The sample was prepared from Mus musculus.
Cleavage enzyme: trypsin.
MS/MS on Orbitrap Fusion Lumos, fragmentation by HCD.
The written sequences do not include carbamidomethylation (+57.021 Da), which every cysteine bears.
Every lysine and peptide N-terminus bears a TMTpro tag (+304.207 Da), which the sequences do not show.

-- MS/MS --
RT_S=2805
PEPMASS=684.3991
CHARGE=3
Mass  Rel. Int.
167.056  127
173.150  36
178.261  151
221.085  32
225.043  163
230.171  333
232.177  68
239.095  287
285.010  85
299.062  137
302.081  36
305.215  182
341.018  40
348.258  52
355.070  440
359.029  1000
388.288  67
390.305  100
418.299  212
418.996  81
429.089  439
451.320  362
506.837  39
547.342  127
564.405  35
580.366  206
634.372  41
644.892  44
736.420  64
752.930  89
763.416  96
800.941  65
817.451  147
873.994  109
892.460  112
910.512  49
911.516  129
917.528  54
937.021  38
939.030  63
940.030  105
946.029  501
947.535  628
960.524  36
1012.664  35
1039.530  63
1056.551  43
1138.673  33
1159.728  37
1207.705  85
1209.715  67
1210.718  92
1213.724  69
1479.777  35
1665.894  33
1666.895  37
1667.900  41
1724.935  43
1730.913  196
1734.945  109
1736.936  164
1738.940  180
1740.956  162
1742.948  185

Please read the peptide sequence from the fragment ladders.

Charge 3+ and m/z 684.3991 put the neutral mass of the precursor at 2050.175 Da.

The y-ion series, read from the C-terminus, with a start of 19.018 (water plus a proton):
y1 451.320: +432.302 = K(+304.21)
y2 580.366: +129.046 = E
y3 1012.664: +432.298 = K(+304.21)
y4 1159.728: +147.064 = F
Subtracting the last y ion from MH+: 891.45 = a stretch of undetermined residues

b series, reading in from the N-terminus, initial value a proton (1.007):
b1 418.299: +417.292 = L/I with the terminal +304.21
b2 547.342: +129.043 = E
b3 634.372: +87.030 = S
b4 763.416: +129.044 = E
b5 892.460: +129.044 = E
b6 1039.530: +147.070 = F
Remainder from the last b ion to MH+ minus water: 993.64 = a stretch of undetermined residues

The peptide comes out as IESEEFKEK, calculated mass 2050.177 Da. These steps cannot tell L from I.

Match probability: 99%
Fragment annotation: y1 +K = 451.32, y2 +E = 580.37, y3 +K = 1012.66, y3++ = 506.84, y4 +F = 1159.73, y5++ +E = 644.89, y7++ +SE = 752.93, y8++ +E = 817.45, b1 +I = 418.30, b2 +E = 547.34, b3 +S = 634.37, b4 +E = 763.42, b5 +E = 892.46, b6 +F = 1039.53, b7++ +K = 736.42, b8++ +E = 800.94, a1 = 390.31, tag ion = 305.22